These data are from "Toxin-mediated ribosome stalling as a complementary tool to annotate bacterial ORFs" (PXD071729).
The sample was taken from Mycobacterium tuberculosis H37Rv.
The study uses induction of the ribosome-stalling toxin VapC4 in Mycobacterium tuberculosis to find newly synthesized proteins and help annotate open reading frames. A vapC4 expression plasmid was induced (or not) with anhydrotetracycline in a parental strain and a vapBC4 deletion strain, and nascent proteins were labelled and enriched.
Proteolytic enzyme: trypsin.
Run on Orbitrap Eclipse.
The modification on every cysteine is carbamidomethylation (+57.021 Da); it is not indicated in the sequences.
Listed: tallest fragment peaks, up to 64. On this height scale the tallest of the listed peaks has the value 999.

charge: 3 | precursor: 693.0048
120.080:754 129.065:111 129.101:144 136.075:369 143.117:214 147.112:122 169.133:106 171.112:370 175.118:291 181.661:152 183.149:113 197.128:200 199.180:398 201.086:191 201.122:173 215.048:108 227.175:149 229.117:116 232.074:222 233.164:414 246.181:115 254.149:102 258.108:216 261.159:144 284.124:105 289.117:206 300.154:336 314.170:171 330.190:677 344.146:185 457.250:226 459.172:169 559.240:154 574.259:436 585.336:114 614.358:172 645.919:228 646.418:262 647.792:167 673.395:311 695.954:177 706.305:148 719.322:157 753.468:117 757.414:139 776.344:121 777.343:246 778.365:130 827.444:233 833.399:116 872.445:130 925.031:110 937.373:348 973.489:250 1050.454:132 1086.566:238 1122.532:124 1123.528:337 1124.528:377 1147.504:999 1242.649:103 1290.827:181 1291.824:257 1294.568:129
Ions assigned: y1 175.118; y4 559.240; y5 706.305; y6 777.343; y7 937.373; y8 1050.454; y9 1147.504; y9++ 574.259; y10 1294.568; y10++ 647.792; y13++ 776.344; b2 171.112; b3 300.154; a2 143.117; int(GAE) 258.108; int(AEL) 314.170; F immonium 120.080
Rank 1: VAELLGAEFPICAFSHCR
Confidence: secure
Modified residues: only the fixed ones
Theoretical neutral mass: 2075.9921 Da
Mass error: +0.2 ppm
Explained intensity: 36%
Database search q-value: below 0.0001
Protein match: Putative monooxygenase Rv1533 (Rv1533, O06179)
Measured neutral mass: 2075.993 Da